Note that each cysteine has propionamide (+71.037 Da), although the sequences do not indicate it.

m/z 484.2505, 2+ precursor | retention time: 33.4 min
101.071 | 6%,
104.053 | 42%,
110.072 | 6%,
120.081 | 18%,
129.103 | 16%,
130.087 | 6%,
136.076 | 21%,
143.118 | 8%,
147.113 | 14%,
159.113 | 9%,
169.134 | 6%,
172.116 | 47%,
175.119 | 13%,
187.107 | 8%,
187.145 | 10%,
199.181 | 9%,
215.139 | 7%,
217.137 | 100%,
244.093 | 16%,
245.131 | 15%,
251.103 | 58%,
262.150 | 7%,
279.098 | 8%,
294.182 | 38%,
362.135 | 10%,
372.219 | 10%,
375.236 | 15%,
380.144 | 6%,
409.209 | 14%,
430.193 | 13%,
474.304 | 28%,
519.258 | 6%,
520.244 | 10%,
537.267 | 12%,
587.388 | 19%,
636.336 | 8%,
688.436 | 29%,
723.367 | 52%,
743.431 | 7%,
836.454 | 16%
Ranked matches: {"MLSVQDFK": "99%"}
Calculated monoisotopic mass: 966.4845 Da
Precursor error: +2.1 ppm
Neutral mass: 966.486 Da
Peptide ends: one end was not made by the enzyme
Residues whose order the peaks leave open: none
Explained peaks: {"101.071": "immonium Q", "104.053": "immonium M", "120.081": "immonium F", "129.103": "y1-H2O", "130.087": "y1-NH3", "147.113": "y1", "159.113": "int. SV-CO", "187.107": "int. SV", "217.137": "a2", "244.093": "int. QD", "245.131": "b2", "294.182": "y2", "409.209": "y3", "430.193": "int. SVQD", "519.258": "y4-H2O", "520.244": "y4-NH3", "537.267": "y4", "636.336": "y5", "723.367": "y6", "836.454": "y7"}

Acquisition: The digestion used trypsin. Source instrument: Q Exactive.